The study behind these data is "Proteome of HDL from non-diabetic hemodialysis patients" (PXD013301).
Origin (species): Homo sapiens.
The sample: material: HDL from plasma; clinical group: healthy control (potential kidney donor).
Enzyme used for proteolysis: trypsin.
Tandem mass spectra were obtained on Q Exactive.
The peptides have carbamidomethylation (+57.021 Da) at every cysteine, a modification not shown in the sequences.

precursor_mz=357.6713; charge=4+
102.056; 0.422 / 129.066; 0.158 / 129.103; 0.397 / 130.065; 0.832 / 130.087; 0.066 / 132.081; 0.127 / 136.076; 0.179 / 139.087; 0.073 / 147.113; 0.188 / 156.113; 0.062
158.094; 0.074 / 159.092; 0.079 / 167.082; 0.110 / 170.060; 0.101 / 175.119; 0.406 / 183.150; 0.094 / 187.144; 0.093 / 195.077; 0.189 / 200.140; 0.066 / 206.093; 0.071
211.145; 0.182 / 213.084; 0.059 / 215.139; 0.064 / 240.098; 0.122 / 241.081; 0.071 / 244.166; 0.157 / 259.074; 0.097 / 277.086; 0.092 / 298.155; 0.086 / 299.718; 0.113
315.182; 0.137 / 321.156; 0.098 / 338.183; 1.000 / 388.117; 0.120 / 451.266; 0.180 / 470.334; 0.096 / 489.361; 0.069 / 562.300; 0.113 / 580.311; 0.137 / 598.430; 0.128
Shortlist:
#1 KWQEEM[+15.9949]ELYR [0.99]
Modified residues: oxidation on M6 | Elemental formula: C63H94N16O20S | Theoretical neutral mass: 1426.6551 Da | Mass error: +0.7 ppm | Share of listed intensity explained: 42% | Bond coverage: 5 of 9 | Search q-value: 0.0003 | From protein: Apolipoprotein A-I (APOA1, P02647) | Protein's organism: Homo sapiens | Precursor neutral mass: 1426.656 Da | Residues whose order the peaks leave open: K1-W2, Q3-M6
Annotation:
102.056; 0.422 <Imm-E> / 129.066; 0.158 <none> / 129.103; 0.397 <none> / 130.065; 0.832 <none> / 130.087; 0.066 <none> / 132.081; 0.127 <none> / 136.076; 0.179 <Imm-Y> / 139.087; 0.073 <none> / 147.113; 0.188 <none> / 156.113; 0.062 <none>
158.094; 0.074 <b2(2+)> / 159.092; 0.079 <Imm-W> / 167.082; 0.110 <none> / 170.060; 0.101 <none> / 175.119; 0.406 <y1> / 183.150; 0.094 <none> / 187.144; 0.093 <none> / 195.077; 0.189 <none> / 200.140; 0.066 <none> / 206.093; 0.071 <none>
211.145; 0.182 <none> / 213.084; 0.059 <none> / 215.139; 0.064 <none> / 240.098; 0.122 <none> / 241.081; 0.071 <none> / 244.166; 0.157 <none> / 259.074; 0.097 <none> / 277.086; 0.092 <none> / 298.155; 0.086 <b2-NH3> / 299.718; 0.113 <none>
315.182; 0.137 <b2> / 321.156; 0.098 <y2-NH3> / 338.183; 1.000 <y2> / 388.117; 0.120 <none> / 451.266; 0.180 <y3> / 470.334; 0.096 <none> / 489.361; 0.069 <none> / 562.300; 0.113 <y4-H2O> / 580.311; 0.137 <y4> / 598.430; 0.128 <none>